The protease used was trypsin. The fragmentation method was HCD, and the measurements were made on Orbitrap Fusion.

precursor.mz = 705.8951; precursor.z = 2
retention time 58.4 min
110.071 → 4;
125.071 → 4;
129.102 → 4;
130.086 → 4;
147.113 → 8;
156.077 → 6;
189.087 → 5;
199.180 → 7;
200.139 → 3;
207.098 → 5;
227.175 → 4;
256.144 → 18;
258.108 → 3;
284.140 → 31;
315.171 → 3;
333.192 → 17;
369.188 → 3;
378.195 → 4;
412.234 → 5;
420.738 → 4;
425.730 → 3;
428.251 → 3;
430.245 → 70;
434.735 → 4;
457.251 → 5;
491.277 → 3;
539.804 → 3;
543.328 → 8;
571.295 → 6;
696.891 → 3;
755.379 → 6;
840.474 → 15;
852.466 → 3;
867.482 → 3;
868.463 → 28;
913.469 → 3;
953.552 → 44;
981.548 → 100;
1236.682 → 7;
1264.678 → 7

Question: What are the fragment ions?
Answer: 147.113 y1 +K | 333.192 y2 +W | 430.245 y3 +P | 543.328 y4 +L | 457.251 b4 | 571.295 b5 +N | 755.379 b7 +PS | 378.195 b7(2+) | 868.463 b8 +L | 434.735 b8(2+) | 981.548 b9 +L | 491.277 b9(2+) | 539.804 b10(2+) +P | 1264.678 b11 +W | 129.102 y1-H2O | 130.086 y1-NH3 | 412.234 y3-H2O | 369.188 b7-H2O(2+) | 425.730 b8-H2O(2+) | 840.474 a8 | 953.552 a9 | 1236.682 a11 | 696.891 parent-H2O(2+) | 199.180 LL-CO internal | 227.175 LL internal | 256.144 PW-CO internal | 284.140 PW internal

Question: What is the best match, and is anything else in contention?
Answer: VSNRNPSLLPWK
How sure: 99%
Lower-ranked matches: none in contention

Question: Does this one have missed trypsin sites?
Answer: Missed sites: 1, after R4.